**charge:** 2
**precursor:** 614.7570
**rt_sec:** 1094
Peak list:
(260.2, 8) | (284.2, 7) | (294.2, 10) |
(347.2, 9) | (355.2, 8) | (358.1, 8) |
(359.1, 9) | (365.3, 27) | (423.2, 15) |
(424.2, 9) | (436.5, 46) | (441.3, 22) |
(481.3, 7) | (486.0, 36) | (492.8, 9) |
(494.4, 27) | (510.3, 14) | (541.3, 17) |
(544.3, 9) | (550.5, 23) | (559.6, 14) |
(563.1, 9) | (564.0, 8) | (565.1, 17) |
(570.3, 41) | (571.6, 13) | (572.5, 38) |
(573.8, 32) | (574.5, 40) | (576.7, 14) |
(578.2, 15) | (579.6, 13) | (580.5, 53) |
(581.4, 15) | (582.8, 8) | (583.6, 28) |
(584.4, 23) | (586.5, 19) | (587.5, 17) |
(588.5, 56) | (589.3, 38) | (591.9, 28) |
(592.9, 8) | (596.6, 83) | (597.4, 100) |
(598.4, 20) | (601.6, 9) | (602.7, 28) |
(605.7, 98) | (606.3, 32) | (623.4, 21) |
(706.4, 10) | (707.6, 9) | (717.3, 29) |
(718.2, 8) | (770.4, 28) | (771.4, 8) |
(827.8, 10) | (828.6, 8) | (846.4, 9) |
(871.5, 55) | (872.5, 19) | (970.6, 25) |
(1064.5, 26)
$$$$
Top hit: EEVTM[+15.9949]EEAM[+15.9949]K (confidence 99%)
Modified residues: oxidation on M5 and oxidation on M9
Elemental formula: C48H81N11O22S2
Calculated mass: 1227.4999 Da
Bonds covered: 8 of 9
Observed mass: 1227.499 Da
Fragment ions:
- y2, 294.2
- y3-H2O, 347.2
- b3, 358.1
- y3, 365.3
- y7 2+, 436.5
- b4-H2O, 441.3
- y8 2+, 486.0
- y4, 494.4
- y9 2+, 550.5
- prec-H2O 2+, 605.7
- y5, 623.4
- b6-H2O, 717.3
- b6-H2O 13C, 718.2
- y6, 770.4
- y6 13C, 771.4
- b7-H2O, 846.4
- y7, 871.5
- y7 13C, 872.5
- y8, 970.6
- b9-H2O, 1064.5

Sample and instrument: Taxon: Clostridioides difficile 050-P50-2011. Sample details: material: cells (cytoplasmic proteome); genotype: wild type; treatment: high iron; dose: 15 µM iron; time: exponential growth phase; medium: Clostridium difficile minimal medium (CDMM). The protein sample was treated with trypsin for digestion. How were the spectra acquired? On LTQ Orbitrap Elite, using CID. Fragment tolerance: 0.5 m/z.